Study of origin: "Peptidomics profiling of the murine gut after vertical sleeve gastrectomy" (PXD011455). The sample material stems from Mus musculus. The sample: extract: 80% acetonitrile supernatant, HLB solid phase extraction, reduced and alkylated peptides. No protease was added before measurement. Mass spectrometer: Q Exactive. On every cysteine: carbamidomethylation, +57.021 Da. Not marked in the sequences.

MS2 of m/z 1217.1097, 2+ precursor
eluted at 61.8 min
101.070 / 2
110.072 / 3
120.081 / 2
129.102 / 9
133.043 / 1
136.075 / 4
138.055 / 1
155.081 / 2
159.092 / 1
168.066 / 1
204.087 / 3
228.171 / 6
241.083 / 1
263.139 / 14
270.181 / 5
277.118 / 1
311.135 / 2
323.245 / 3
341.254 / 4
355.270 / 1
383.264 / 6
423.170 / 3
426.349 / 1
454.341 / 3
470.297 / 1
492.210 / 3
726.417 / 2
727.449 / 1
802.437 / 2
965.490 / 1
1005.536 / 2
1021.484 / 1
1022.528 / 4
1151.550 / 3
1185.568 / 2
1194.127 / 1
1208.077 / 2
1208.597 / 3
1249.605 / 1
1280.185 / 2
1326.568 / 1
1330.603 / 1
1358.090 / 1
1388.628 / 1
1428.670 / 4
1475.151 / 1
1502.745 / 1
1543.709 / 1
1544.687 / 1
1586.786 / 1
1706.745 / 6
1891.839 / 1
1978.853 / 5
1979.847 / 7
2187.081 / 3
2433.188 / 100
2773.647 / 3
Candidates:
- VKLISWYDNEYGYSNRVVDL - 99%
Modifications: none | Precursor mass error: +1.5 ppm | Backbone bonds with an ion: 12 of 19 | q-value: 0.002 | Precursor neutral mass: 2432.205 Da
Peaks accounted for: p = 2433.19 | y16 = 1979.85 | b2 = 228.17 | y14 = 1706.75 | immonium Y = 136.08 | y9 = 1022.53 | b3 = 341.25 | y12 = 1428.67 | b19 2+ = 1151.55 | b18 = 2187.08 | p-NH3 2+ = 1208.60 | b3-H2O = 323.25 | b4 = 454.34 | b8 = 1005.54 | y10 = 1185.57 | y7 = 802.44 | y13 = 1543.71 | internal-KLI = 355.27 | b6 = 727.45 | immonium W = 159.09 | y8 = 965.49